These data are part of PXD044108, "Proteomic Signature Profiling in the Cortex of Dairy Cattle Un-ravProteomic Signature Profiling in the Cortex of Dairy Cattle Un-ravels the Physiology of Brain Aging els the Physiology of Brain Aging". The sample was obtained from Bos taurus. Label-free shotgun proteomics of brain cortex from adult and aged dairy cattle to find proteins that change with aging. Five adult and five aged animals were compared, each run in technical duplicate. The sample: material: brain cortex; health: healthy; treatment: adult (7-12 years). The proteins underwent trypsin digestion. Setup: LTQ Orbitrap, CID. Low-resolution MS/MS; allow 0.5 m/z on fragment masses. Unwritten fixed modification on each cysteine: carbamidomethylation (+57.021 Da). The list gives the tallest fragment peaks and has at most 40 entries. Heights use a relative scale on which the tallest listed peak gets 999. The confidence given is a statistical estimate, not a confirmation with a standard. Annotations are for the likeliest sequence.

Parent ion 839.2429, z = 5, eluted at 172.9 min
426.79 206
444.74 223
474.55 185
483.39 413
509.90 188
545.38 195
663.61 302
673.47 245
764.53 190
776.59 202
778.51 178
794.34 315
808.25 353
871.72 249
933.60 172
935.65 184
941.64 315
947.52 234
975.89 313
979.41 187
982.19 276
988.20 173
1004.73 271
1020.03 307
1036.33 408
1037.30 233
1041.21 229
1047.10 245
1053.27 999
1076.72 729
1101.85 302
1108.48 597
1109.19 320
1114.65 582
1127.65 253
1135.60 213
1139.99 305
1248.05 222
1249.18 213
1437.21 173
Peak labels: 663.61 (y6+) | 776.59 (y7+) | 1004.73 (y9+) | 1135.60 (y10+) | 1076.72 (y30+++) | 1114.65 (y31+++) | 426.79 (b8++) | 483.39 (b9++) | 673.47 (b13++) | 1109.19 (b22++) | 1139.99 (b32+++) | 474.55 (y4-NH3+ or b9-H2O++) | 1053.27 (y29+++ or y18++)
Rank 1: AVDHINTTIAPVLISSGLSVVEQEKLDNLMLDLDGTENK
Est. probability: 0.90
Mods: none
Elemental formula: C181H303N47O64S
Theoretical neutral mass: 4191.1621 Da
Mass error: +3.8 ppm
Protein match: phosphopyruvate hydratase (ENO2, A6QR19)
Position in protein: 65-103
Residues the ladder does not order: A1-T8, A10-L13, I14-E22, Q23-L29, L31-D32, D34-K39